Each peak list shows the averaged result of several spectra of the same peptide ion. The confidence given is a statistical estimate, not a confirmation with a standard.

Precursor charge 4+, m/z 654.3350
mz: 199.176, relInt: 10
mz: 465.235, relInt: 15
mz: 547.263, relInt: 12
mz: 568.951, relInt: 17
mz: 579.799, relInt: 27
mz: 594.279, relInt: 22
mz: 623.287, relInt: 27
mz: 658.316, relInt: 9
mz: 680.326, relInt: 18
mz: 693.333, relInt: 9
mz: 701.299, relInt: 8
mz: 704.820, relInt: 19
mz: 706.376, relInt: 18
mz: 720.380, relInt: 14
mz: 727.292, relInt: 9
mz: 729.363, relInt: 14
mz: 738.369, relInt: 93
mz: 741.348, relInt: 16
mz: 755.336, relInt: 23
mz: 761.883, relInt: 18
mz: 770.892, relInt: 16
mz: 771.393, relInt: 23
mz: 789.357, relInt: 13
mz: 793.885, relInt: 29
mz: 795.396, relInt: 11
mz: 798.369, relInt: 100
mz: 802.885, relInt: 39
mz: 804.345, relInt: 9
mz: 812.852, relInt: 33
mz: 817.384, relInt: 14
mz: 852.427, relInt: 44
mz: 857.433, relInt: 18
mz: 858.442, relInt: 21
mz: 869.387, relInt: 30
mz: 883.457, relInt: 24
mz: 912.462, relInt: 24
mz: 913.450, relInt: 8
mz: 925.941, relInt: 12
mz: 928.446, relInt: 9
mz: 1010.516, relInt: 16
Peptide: VVHEEFGIVEGLM(ox)TTVHATTATQK, probability 0.90
Mods: oxidation on M13 | Chemical formula: C114H184N30O38S | Monoisotopic mass: 2613.3109 Da | Explained intensity: 57%
Peak identities: b4 = 465.235; y11²⁺ = 579.799; b5 = 594.279; y14-CH4SO²⁺ = 706.376; y7 = 720.380; y14-H2O²⁺ = 729.363; y14²⁺ = 738.369; b6 = 741.348; y15-CH4SO²⁺ = 770.892; y15-CH4SO²⁺ M+1 = 771.393; y15-H2O²⁺ = 793.885; b7 = 798.369; y15²⁺ = 802.885; y16²⁺ = 852.427; y8 = 857.433; b9 = 1010.516

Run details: The specimen is from Zea mays. MS2 fragmentation method: CID.